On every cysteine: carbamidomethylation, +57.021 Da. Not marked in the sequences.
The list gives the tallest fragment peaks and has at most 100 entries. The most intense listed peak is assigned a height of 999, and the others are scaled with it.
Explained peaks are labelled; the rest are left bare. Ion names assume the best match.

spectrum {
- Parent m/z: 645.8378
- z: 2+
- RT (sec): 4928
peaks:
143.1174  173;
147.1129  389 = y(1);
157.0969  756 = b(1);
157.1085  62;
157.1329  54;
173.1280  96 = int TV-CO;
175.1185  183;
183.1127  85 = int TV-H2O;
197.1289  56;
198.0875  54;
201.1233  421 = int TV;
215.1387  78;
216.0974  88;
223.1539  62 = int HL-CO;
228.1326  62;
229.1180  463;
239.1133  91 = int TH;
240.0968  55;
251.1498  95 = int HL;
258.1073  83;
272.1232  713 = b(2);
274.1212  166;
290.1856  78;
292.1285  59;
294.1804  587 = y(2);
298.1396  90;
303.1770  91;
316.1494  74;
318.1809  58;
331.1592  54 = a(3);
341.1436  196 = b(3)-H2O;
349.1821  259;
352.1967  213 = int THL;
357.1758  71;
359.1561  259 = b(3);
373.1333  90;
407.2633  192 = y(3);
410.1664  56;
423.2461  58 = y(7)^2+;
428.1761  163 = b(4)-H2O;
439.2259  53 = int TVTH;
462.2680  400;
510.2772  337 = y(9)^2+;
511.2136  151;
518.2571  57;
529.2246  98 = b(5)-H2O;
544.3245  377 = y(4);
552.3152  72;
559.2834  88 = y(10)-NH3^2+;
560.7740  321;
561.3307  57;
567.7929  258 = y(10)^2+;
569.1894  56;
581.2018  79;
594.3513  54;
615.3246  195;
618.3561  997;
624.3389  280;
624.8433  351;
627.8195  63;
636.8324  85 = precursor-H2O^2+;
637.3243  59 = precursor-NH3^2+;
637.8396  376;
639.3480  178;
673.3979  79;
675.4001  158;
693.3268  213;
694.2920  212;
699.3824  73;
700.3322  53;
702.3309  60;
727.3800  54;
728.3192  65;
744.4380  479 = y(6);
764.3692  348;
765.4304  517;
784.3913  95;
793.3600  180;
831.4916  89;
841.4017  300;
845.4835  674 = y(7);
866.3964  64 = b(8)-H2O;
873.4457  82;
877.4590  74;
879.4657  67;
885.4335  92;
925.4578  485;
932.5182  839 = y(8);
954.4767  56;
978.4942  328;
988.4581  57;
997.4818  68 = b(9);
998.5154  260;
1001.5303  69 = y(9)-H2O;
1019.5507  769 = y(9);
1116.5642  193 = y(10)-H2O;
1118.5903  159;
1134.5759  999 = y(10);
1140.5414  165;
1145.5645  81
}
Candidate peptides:
1. (+43.01)-LDSSTVTHLFK: near certain, 99%
PTMs: carbamylation on the N-terminus
Formula: C57H91N15O19
Theoretical neutral mass: 1289.6616 Da
Explained intensity: 48%
Bond coverage: 9 of 10
Taxon: Homo sapiens
Observed mass: 1289.661 Da
Order taken from the database: V6-T7

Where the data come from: Sample origin: Homo sapiens. Sample details: strain: NB4; material: cells; medium: RPMI-1640; method: label-free nanoLC-MS/MS, Q Exactive, Top10 HCD. Fragmentation mode: HCD.